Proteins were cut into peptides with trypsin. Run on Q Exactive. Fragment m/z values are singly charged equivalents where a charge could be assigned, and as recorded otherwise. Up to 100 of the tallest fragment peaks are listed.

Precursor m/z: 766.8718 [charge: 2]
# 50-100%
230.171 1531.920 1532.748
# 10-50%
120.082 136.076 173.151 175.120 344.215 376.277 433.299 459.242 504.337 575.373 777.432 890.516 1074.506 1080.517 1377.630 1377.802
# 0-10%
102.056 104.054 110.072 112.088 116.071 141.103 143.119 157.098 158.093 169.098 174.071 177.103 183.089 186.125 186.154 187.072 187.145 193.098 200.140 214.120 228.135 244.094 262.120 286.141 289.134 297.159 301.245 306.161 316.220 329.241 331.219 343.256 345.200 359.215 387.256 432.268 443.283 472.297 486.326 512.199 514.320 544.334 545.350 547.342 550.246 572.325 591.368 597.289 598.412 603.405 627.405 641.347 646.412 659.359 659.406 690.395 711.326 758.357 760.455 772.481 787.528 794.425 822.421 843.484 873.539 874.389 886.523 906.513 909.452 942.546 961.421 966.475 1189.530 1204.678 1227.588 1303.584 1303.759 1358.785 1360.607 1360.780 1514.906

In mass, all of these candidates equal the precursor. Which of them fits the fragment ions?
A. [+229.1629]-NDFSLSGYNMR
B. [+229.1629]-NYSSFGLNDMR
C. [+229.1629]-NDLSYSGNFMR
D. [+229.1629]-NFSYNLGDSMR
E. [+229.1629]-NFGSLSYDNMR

C, peptide [+229.1629]-NDLSYSGNFMR. Matched b and y fragment ions: 7 for A, 5 for B, 16 for C, 5 for D and 5 for E.

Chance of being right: 99%
Labelled peaks: 1532.748 (precursor), 230.171 (intact tag), 175.120 (y1), 459.242 (b2), 120.082 (imm(F)), 1074.506 (y9), 344.215 (b1), 1080.517 (b8), 136.076 (imm(Y)), 961.421 (y8), 158.093 (y1-NH3), 289.134 (y2-NH3), 572.325 (b3), 822.421 (b5), 659.359 (b4), 966.475 (b7), 112.088 (imm(R-NH3)), 104.054 (imm(M)), 316.220 (a1), 874.389 (y7), 758.357 (precursor-NH3++), 1227.588 (b9), 1189.530 (y10), 306.161 (y2), 711.326 (y6), 641.347 (b4-H2O), 550.246 (y4-NH3), 794.425 (a5), 544.334 (a3), 909.452 (b6)